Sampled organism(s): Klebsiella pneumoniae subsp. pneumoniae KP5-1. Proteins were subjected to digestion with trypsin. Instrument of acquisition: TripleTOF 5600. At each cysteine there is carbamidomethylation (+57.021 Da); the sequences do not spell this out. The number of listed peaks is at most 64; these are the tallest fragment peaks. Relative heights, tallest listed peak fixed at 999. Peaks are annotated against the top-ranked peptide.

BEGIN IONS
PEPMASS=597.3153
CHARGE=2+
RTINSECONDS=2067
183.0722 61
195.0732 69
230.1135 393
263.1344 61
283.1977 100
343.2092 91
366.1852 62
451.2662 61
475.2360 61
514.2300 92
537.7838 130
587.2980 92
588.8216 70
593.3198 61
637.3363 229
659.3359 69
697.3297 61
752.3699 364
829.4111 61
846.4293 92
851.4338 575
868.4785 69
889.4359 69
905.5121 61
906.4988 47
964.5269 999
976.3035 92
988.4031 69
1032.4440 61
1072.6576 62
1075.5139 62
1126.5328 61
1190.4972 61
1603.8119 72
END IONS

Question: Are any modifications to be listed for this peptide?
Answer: No modification to report.

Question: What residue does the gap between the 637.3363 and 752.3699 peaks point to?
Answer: Gap 115.0336: aspartate (D), residue mass 115.0269.

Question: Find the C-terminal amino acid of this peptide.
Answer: R, that is, arginine.

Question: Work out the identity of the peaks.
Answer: 451.27 y3 +LYR, 637.34 y4 +W, 752.37 y5 +D, 851.43 y6 +V, 964.53 y7 +I, 230.11 b2 +TQ, 537.78 y8-H2O²⁺

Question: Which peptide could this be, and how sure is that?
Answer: TQIVDWLYR (near certain, 99%)

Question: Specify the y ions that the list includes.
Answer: y3, y4, y5, y6 and y7.

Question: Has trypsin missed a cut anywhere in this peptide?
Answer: No.

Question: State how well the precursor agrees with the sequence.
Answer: Referenced to the computed m/z of 597.3193, the error is -6.7 ppm.